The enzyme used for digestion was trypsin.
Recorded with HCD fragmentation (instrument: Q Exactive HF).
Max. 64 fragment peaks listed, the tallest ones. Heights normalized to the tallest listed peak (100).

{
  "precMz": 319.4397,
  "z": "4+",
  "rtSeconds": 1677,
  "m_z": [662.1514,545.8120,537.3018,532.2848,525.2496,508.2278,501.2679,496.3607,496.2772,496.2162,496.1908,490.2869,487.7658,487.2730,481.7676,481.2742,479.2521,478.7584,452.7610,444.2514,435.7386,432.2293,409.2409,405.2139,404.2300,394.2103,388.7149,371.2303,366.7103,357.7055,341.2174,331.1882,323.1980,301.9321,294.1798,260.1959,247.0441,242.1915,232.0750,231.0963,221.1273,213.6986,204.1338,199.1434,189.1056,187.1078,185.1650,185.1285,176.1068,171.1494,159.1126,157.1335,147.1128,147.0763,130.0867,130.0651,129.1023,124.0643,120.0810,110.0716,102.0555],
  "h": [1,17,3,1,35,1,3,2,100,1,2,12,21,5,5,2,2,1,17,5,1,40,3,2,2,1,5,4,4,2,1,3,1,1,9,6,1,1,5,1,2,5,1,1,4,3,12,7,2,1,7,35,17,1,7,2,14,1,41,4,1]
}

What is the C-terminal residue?
K = lysine.

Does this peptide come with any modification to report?
Nope.

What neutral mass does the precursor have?
Taking the proton mass 1.00728 off the m/z and then multiplying by 4 gives 1273.730 Da.

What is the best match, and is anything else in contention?
ALVSSVRQRMK, near certain

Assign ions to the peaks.
129.1023 y(1)-H2O | 130.0867 y(1)-NH3 | 147.1128 y(1) | 157.1335 a(2) | 159.1126 internal VS-CO | 185.1285 b(2) | 187.1078 internal VS | 331.1882 y(8)^3 | 371.2303 b(4) | 409.2409 y(6)^2 | 444.2514 y(7)-NH3^2 | 452.7610 y(7)^2 | 487.2730 y(8)-H2O^2 | 487.7658 y(8)-NH3^2 | 496.2772 y(8)^2 | 537.3018 y(9)-NH3^2 | 545.8120 y(9)^2

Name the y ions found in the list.
y1, y6, y7, y8 and y9.

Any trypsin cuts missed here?
The missed-cleavage count is 2, with no cut after R7 and R9.

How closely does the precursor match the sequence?
Since the calculated m/z is 319.4395, the error works out to +0.6 ppm.

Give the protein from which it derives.
Albumin (Alb, P07724), residues 213 to 223.